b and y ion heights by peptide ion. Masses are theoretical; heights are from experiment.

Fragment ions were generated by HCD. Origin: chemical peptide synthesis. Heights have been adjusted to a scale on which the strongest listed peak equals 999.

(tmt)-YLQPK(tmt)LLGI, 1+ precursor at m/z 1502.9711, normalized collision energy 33
(393.234, 140) <b1>
(506.318, 200) <b2>
(634.376, 599) <b3>
(772.549, 40) <y5>
(869.602, 999) <y6>
(997.661, 110) <y7>
(1088.687, 430) <b5>
(1110.745, 130) <y8>
(1201.771, 380) <b6>
(1314.855, 310) <b7>
(1371.876, 100) <b8>

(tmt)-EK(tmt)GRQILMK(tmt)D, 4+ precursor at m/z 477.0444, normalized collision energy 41
(134.045, 48) <y1>
(310.536, 419) <b4+++>
(353.222, 210) <b5+++>
(358.739, 193) <b2++>
(359.213, 161) <b1>
(378.229, 48) <y7+++>
(387.250, 242) <b3++>
(390.917, 97) <b6+++>
(428.612, 145) <b7+++>
(465.300, 709) <b4++>
(472.292, 129) <b8+++>
(491.303, 854) <y2>
(516.322, 81) <y9+++>
(529.330, 177) <b5++>
(585.872, 193) <b6++>
(622.343, 999) <y3>
(642.414, 354) <b7++>
(707.934, 210) <b8++>
(735.427, 532) <y4>
(848.511, 113) <y5>
(976.570, 64) <y6>

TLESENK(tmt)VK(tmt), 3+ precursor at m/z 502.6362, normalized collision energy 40
(215.139, 490) <b2>
(344.182, 30) <b3>
(376.276, 649) <y1>
(416.805, 160) <y3++>
(473.826, 410) <y4++>
(475.344, 340) <y2>
(538.347, 230) <y5++>
(581.863, 839) <y6++>
(646.385, 999) <y7++>
(702.927, 30) <y8++>
(832.602, 20) <y3>